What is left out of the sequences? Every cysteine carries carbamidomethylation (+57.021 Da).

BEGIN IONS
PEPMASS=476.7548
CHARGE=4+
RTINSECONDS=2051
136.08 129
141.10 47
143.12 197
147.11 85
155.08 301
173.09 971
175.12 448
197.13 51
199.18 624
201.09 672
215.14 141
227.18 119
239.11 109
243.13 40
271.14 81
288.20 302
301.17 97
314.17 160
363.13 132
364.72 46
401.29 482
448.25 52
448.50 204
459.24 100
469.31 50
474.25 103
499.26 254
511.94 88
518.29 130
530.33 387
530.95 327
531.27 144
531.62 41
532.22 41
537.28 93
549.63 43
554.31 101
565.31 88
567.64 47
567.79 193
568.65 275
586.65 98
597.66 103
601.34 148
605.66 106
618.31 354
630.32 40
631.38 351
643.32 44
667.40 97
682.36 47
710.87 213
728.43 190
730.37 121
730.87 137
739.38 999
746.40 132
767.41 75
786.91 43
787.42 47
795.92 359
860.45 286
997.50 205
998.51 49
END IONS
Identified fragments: 173.09 = a2 | 175.12 = y1 | 199.18 = internal LI-28 | 201.09 = b2 | 215.14 = internal EL-28 | 227.18 = internal LI | 239.11 = internal TH | 243.13 = internal EL | 288.20 = y2 | 314.17 = b3 | 401.29 = y3 | 469.31 = internal LIK(gg) | 499.26 = y8^2 | 530.33 = y4 | 530.95 = y12^3 | 567.79 = y9^2 | 568.65 = y13^3 | 618.31 = y10^2 | 631.38 = y5 | 730.37 = y11-18^2 | 730.87 = y11-17^2 | 739.38 = y11^2 | 746.40 = y6 | 786.91 = y12-18^2 | 787.42 = y12-17^2 | 795.92 = y12^2 | 860.45 = y7
Ranking:
1. AELIK(gg)THHNDTELIR (confidence 99%)
Mods: a diglycine remnant of ubiquitin on K5
Molecular formula: C81H134N26O27
Precursor error: -0.6 ppm
Matched intensity: 69%
Order taken from the database: A1-E2

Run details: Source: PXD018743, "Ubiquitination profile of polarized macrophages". Source organism: Mus musculus. Experimental condition: material: macrophages; treatment: interleukin-4; extract: K-ε-GG ubiquitin remnant peptide enrichment. The digest was prepared with trypsin. Acquisition details: instrument Q Exactive, fragmentation HCD.